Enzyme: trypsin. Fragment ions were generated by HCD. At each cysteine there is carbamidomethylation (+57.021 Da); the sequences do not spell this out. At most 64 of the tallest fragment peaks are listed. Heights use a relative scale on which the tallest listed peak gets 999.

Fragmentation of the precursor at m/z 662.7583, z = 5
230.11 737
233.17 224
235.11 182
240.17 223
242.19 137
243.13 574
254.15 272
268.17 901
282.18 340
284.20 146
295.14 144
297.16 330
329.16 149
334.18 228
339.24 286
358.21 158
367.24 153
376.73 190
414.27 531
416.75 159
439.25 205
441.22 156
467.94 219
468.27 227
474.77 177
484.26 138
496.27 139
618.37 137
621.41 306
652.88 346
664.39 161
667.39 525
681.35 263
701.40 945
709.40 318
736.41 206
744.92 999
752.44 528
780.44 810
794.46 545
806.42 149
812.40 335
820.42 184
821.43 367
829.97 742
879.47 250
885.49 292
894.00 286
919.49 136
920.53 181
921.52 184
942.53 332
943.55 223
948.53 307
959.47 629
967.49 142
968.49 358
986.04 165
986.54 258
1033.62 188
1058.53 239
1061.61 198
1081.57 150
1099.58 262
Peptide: GDRLPLGAPALMM[Oxidation]SPQAVSPGLVRPDLLHER (toss-up); else GDRLPLGAPALM[Oxidation]MSPQAVSPGLVRPDLLHER (toss-up)
Identified fragments for the first candidate: 744.92 = y13++, 701.40 = y12++, 268.17 = internal PLG, 780.44 = b8, 829.97 = y15++, 794.46 = y14++, 752.44 = a8, 667.39 = y5, 652.88 = y11++, 282.18 = internal PAL, 942.53 = y17++, 297.16 = internal PQA, 709.40 = b7, 948.53 = b10, 885.49 = y16-NH3++, 894.00 = y16++, 986.54 = y18++ 13C, 879.47 = y7, 468.27 = y12+++ 13C, 467.94 = y12+++, 736.41 = y13-NH3++, 439.25 = b9++, 1061.61 = b11, 1033.62 = a11, 920.53 = a10, 474.77 = b10++, 986.04 = y18++, 441.22 = y3, 367.24 = internal PGLV, 329.16 = b3, 919.49 = b27+++